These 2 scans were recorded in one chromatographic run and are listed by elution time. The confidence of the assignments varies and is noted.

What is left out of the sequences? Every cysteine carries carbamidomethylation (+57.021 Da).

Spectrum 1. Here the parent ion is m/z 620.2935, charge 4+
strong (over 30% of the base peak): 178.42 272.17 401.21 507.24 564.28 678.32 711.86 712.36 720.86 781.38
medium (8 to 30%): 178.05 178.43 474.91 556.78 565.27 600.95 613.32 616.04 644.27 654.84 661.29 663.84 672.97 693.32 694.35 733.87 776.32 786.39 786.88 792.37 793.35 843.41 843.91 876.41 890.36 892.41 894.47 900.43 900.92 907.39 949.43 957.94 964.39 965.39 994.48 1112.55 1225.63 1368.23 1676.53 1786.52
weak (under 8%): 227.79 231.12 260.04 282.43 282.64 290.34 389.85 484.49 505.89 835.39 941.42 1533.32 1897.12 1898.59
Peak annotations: 272.17 (y2+), 282.64 (y4++), 401.21 (y3+), 507.24 (b8++), 556.78 (b9++), 564.28 (y4+), 600.95 (b15+++), 613.32 (b10++), 616.04 (precursor-NH3++++), 654.84 (b11-H2O++), 661.29 (y5-NH3+), 663.84 (b11++), 678.32 (y5+), 693.32 (b17+++), 711.86 (b12-H2O++), 712.36 (b12-H2O++ isotope), 720.86 (b12++), 776.32 (y6-NH3+), 786.39 (b13++), 786.88 (b13++ isotope), 793.35 (y6+), 843.41 (b14++), 843.91 (b14++ isotope), 876.41 (b7+), 890.36 (y7-NH3+), 892.41 (b15-NH3++), 900.92 (b15++), 907.39 (y7+), 949.43 (b16-NH3++), 957.94 (b16++), 1112.55 (b9+), 1225.63 (b10+)
Shortlist:
1. DQTIRFDHVITNMNN[+0.9840]NYEPR (prob. 95%)
Elemental formula: C105H160N32O36S
Monoisotopic mass: 2477.1394 Da
Precursor error: +2.2 ppm
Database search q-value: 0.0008
From protein: Complement C1q subcomponent subunit B (C1QB, P02746)

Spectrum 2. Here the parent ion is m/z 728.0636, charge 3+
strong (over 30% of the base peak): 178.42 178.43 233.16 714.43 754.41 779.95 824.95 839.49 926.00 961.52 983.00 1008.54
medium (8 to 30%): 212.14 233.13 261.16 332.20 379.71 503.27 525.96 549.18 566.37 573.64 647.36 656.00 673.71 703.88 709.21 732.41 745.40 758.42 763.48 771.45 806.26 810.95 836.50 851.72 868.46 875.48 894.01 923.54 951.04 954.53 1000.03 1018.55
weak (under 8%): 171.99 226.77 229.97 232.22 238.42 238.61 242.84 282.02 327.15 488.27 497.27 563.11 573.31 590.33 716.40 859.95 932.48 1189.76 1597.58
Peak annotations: 233.16 (a2+), 261.16 (b2+), 332.20 (b3+), 824.95 (y14++), 875.48 (y15++), 926.00 (y16++), 961.52 (y17++)
Shortlist:
1. FLATTPNS[+27.9949]LLVSWQPPRAR (prob. 15%)
2. FLATTPNSLLVS[+27.9949]WQPPRAR (prob. 15%)
Same sequence; the site is what is uncertain.

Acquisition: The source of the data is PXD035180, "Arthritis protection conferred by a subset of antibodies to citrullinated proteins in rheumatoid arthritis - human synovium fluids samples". Taxonomy: Homo sapiens. The sample: material: synovial fluid, immunoprecipitated; clinical group: rheumatoid arthritis. Enzyme used for proteolysis: trypsin. Instrument = Orbitrap Fusion Lumos; fragmentation = HCD.